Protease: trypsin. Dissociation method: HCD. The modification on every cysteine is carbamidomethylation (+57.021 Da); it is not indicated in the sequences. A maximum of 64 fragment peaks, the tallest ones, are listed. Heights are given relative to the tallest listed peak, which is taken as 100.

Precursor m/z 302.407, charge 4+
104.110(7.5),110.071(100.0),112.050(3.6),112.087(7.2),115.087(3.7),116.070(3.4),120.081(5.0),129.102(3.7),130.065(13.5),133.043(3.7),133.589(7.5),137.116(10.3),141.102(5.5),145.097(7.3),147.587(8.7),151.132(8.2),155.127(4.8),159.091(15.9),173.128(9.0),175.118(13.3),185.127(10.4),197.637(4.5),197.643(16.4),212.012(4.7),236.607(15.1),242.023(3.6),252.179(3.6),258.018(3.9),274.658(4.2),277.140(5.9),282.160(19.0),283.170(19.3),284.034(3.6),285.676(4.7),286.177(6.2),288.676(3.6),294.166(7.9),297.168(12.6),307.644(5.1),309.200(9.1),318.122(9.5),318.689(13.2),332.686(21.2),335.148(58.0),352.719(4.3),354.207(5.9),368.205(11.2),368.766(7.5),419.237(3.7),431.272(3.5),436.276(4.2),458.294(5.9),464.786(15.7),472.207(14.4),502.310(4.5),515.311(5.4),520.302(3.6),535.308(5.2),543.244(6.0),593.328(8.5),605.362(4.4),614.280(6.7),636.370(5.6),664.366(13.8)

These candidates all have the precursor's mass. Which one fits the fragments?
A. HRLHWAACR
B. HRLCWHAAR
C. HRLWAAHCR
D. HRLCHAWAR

The answer is C.

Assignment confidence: 99%
Matched peaks:
| m/z | ion |
|---|---|
| 110.071 | immonium H |
| 112.087 | immonium R-NH3 |
| 133.043 | immonium C(cam) |
| 147.587 | b2²⁺ |
| 159.091 | immonium W |
| 175.118 | y1 |
| 236.607 | y3²⁺ |
| 277.140 | b2-NH3 |
| 294.166 | b2 |
| 297.168 | b4²⁺ |
| 307.644 | y5²⁺ |
| 318.122 | y2-NH3 |
| 332.686 | b5²⁺ |
| 335.148 | y2 |
| 368.205 | b6²⁺ |
| 472.207 | y3 |
| 543.244 | y4 |
| 593.328 | b4 |
| 614.280 | y5 |
| 636.370 | a5 |
| 664.366 | b5 |